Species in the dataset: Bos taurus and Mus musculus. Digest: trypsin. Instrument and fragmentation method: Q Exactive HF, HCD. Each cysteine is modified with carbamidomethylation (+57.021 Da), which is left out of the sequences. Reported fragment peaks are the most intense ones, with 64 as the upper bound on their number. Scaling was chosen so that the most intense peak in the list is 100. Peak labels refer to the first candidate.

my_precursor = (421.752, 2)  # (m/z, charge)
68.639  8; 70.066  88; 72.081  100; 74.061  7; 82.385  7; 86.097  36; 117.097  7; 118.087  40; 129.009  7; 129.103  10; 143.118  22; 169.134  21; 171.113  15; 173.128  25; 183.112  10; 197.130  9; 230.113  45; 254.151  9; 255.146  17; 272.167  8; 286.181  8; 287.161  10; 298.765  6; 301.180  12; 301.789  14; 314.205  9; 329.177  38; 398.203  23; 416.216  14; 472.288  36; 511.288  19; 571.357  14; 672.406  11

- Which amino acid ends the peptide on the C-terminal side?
  Valine (V).

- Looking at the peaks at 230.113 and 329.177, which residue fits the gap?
  A gap of 99.064 fits valine (V), residue mass 99.068.

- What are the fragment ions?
  118.087 y1; 314.205 y3; 230.113 b2; 329.177 b3; 416.216 b4; 398.203 b4-H2O; 511.288 b5-H2O; 74.061 a1; 169.134 int. PV-CO; 197.130 int. PV; 70.066 immonium P; 72.081 immonium V; 86.097 immonium L/I

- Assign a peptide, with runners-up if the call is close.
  {"TQVSIPVV": "95%"}

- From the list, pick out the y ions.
  y1 and y3.